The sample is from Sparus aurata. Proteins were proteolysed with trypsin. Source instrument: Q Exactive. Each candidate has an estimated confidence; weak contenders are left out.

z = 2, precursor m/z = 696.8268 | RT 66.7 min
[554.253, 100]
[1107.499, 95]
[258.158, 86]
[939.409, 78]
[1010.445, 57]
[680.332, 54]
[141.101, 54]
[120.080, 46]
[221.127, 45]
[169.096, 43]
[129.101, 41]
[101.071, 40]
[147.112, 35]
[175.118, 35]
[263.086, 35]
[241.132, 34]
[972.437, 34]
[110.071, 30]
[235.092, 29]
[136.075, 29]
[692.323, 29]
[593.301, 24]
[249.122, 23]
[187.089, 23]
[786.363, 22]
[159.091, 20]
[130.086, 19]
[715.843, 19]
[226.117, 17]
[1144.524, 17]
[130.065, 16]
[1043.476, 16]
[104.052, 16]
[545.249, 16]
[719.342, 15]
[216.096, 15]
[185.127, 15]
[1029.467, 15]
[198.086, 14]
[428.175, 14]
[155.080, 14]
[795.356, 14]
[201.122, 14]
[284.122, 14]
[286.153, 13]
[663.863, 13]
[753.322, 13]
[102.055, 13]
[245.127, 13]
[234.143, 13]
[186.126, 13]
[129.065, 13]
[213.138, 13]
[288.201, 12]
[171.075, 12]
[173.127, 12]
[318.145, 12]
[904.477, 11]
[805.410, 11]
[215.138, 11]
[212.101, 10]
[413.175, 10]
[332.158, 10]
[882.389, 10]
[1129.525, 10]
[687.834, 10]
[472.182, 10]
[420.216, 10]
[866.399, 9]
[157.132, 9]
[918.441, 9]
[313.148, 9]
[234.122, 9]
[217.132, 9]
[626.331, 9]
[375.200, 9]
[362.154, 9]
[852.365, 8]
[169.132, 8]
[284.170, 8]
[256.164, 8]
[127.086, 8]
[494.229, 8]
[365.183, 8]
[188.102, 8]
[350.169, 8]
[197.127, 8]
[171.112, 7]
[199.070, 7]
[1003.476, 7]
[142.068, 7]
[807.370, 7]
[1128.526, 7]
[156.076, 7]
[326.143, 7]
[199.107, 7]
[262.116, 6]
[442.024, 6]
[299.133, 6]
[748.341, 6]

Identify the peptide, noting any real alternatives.
WVPAGSDSPSFSR
Confidence: high, 90%

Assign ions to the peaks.
175.12 → y1
593.30 → y5
680.33 → y6
795.36 → y7
882.39 → y8
939.41 → y9
1010.45 → y10
1107.50 → y11
554.25 → y11^2+
286.15 → b2
332.16 → y6-NH3^2+
545.25 → y11-H2O^2+
258.16 → a2
198.09 → internal-AGS-H2O
216.10 → internal-AGS
226.12 → internal-PAG
313.15 → internal-PAGS
428.18 → internal-PAGSD
120.08 → imm F
159.09 → imm W

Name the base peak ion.
The signal at m/z 554.253 is annotated y11^2+: the last 11 residues (PAGSDSPSFSR), charge 2+.

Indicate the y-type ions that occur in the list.
y1, y5, y6, y7, y8, y9, y10 and y11.

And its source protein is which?
Vasodilator stimulated phosphoprotein a (VASP, A0A671TTK8), residues 23 to 35.

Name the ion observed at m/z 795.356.
m/z 795.356 is due to y7, that is, the last 7 residues (DSPSFSR), charge 1+.